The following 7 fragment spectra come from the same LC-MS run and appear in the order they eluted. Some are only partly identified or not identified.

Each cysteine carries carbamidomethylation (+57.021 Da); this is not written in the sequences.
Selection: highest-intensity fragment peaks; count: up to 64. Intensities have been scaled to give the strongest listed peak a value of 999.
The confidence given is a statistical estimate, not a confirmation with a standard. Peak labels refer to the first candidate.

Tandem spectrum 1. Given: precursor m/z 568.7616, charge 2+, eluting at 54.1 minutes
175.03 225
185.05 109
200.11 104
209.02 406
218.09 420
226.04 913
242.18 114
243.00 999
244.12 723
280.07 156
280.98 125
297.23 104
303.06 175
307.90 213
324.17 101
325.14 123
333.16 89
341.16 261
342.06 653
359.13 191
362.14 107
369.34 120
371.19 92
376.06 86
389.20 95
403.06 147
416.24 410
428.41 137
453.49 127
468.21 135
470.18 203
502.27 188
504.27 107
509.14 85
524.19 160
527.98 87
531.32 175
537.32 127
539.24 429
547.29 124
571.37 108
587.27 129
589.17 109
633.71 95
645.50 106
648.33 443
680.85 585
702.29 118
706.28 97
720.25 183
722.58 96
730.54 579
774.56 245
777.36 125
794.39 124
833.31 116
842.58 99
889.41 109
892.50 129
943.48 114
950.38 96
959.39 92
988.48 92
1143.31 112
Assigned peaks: 175.03 y1, 226.04 b3-H2O, 303.06 y2, 341.16 b4-H2O, 359.13 b4, 389.20 y6++, 416.24 y3, 470.18 b5-H2O, 504.27 y8++, 547.29 y4, 589.17 b6, 648.33 y5, 702.29 b7-H2O, 720.25 b7, 777.36 y6, 833.31 b8, 892.50 y7
Putative peptide: GADDETMLQR selected as M+1
Probability correct: 99%
Modifications: none

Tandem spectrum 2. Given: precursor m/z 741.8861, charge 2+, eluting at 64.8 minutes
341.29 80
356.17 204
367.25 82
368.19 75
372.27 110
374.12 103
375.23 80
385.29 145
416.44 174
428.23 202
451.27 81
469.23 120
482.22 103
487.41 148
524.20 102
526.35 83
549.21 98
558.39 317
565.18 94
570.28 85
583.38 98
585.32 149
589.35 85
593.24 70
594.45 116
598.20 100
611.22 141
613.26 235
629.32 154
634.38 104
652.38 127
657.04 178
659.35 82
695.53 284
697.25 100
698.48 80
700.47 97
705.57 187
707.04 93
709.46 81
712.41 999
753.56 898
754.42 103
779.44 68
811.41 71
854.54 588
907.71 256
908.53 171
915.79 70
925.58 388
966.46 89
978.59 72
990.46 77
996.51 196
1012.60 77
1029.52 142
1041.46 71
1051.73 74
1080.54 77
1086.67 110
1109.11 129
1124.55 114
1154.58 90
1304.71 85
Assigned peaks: 372.27 y3-NH3, 416.44 b5, 469.23 b6-H2O, 487.41 b6, 558.39 b7, 585.32 y5, 611.22 b8-H2O, 629.32 b8, 712.41 b9-H2O, 753.56 y7, 754.42 y7 isotope, 854.54 y8, 925.58 y9, 978.59 y10-H2O, 996.51 y10
Putative peptide: GAADTAAATPAPVAE[Methyl]R
Probability correct: 35%

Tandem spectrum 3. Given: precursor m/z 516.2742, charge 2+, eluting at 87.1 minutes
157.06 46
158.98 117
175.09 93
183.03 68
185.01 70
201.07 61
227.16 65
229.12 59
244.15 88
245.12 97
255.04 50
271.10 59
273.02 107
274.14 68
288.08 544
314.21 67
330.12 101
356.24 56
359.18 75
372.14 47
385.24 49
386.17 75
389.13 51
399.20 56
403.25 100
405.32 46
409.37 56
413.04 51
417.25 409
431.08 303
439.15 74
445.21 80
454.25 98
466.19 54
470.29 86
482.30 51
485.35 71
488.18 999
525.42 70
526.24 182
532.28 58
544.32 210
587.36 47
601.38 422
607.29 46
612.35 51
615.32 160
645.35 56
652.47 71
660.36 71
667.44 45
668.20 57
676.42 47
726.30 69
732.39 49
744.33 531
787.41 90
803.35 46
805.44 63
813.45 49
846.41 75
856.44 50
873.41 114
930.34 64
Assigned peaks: 157.06 y1-H2O, 158.98 b2, 175.09 y1, 245.12 y4++, 288.08 y2 or b3, 399.20 y3-H2O, 413.04 b4-H2O, 417.25 y3, 431.08 b4, 470.29 y4-H2O, 488.18 y4, 526.24 b5-H2O, 544.32 b5, 601.38 y5, 615.32 b6, 744.33 y6 or b7, 856.44 y7-NH3, 873.41 y7, 930.34 y8
Putative peptide: TGEE[Methyl]LAELR
Probability correct: 75%
Other possibilities: TGE[Methyl]ELAELR (confidence 15%)
These differ only in where the modification sits.

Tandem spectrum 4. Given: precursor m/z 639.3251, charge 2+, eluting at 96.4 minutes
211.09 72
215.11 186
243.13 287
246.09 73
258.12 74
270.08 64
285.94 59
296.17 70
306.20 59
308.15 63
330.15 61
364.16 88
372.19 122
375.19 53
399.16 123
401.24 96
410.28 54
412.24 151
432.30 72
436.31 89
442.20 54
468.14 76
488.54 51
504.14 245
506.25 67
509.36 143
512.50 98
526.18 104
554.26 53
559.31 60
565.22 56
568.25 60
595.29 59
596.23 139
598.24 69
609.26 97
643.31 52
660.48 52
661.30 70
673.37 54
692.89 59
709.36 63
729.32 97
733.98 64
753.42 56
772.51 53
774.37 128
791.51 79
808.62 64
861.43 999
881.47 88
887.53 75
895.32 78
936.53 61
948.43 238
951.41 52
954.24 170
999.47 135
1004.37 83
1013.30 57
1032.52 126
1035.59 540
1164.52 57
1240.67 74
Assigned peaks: 215.11 a2, 243.13 b2, 246.09 y2, 330.15 b3, 375.19 y3, 399.16 b4-H2O, 504.14 y4, 509.36 y9-H2O++, 643.31 b6-H2O, 661.30 b6, 774.37 b7, 861.43 y7, 948.43 y8, 1032.52 b9, 1035.59 y9, 1164.52 y10
Putative peptide: LESSPFIEQ[Deamidated]AR
Probability correct: 99%
Modifications: deamidation on Q9
Error: +4.5 ppm

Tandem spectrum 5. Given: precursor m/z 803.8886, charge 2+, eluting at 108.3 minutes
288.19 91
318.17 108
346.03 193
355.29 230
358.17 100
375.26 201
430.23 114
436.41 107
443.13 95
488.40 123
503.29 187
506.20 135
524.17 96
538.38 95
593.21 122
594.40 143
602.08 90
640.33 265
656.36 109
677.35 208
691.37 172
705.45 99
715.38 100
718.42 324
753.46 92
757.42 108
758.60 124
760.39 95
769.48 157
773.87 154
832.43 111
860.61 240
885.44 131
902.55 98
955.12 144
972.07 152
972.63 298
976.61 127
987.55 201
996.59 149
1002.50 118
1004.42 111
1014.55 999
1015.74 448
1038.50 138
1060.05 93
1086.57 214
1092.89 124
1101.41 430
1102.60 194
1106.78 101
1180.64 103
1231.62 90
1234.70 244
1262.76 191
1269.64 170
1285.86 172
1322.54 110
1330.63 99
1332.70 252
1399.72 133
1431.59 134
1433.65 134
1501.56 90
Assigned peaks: 318.17 a3, 346.03 b3, 488.40 y4, 506.20 b4, 593.21 b5, 860.61 y8, 996.59 y10-H2O, 1014.55 y10, 1015.74 y10 isotope, 1101.41 y11, 1102.60 y11 isotope
Putative peptide: DMVCSPGGTTIE[Methyl]AVR
Probability correct: 35%

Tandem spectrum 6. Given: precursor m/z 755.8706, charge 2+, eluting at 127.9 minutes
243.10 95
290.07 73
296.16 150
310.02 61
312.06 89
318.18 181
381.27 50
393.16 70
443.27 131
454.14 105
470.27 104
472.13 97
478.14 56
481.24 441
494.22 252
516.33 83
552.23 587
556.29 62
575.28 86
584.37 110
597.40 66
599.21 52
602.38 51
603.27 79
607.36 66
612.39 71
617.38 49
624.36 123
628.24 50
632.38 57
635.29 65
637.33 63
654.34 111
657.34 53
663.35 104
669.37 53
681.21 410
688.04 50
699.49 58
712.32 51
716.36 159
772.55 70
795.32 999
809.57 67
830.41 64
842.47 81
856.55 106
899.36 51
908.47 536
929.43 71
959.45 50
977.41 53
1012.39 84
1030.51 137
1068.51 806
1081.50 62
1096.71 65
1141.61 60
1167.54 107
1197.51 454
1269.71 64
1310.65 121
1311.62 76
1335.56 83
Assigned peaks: 296.16 b3-H2O, 318.18 y2, 443.27 b4, 481.24 y3, 552.23 y4, 575.28 a5, 599.21 y9++, 603.27 b5, 663.35 y5-H2O, 681.21 y5, 699.49 y11++, 716.36 b6, 795.32 y6, 830.41 b7, 908.47 y7, 959.45 b8, 1012.39 b9-H2O, 1030.51 b9, 1068.51 y8, 1197.51 y9, 1310.65 y10, 1311.62 y10 isotope
Putative peptide: ISIECINEAYE[Methyl]R
Probability correct: 90%
Modifications: methylation on E11
Error: +8.8 ppm

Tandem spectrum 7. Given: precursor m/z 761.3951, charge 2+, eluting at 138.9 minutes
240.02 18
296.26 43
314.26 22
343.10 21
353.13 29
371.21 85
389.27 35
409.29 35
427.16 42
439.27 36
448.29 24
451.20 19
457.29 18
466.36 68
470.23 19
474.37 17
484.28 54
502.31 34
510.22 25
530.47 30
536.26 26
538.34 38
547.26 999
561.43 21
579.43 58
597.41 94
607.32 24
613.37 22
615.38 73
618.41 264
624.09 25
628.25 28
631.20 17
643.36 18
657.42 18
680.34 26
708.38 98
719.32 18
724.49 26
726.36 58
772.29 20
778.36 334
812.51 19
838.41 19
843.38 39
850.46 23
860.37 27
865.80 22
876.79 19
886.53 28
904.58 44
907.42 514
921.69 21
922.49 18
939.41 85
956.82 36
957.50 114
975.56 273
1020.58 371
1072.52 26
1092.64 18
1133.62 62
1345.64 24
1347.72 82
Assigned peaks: 371.21 b4-H2O, 389.27 b4, 484.28 b5-H2O, 502.31 b5, 547.26 y4, 597.41 b6-H2O, 615.38 b6, 618.41 y5, 624.09 y10++, 726.36 b7-H2O, 778.36 y6, 886.53 b8-H2O, 904.58 b8, 907.42 y7, 957.50 b9-H2O, 975.56 b9, 1020.58 y8, 1072.52 b10, 1133.62 y9, 1347.72 b12
Putative peptide: STSLLIQ[Deamidated]CAPFQR
Probability correct: 99%
Modifications: deamidation on Q7
Error: +6.5 ppm

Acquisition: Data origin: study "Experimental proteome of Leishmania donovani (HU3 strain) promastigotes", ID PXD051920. Organism: Leishmania donovani. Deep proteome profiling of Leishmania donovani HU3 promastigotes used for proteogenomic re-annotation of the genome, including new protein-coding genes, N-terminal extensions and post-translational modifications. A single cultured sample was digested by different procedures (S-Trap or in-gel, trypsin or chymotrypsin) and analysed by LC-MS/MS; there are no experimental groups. Mid-log promastigotes lysed in SDS/urea buffer; S-Trap trypsin digestion or short-run SDS-PAGE in-gel digestion with trypsin or chymotrypsin; C18 desalting; nanoLC (180 min gradient, C18) on LTQ-Orbitrap Velos Pro, top-20 DDA with dynamic exclusion. Sample details: strain: HU3; material: promastigote cells; time: mid-logarithmic growth phase; medium: RPMI with 10% fetal bovine serum and hemin. Proteolysis was carried out with trypsin. Instrument of acquisition: LTQ Orbitrap Velos. The fragment scans are low resolution (about ±0.5 m/z).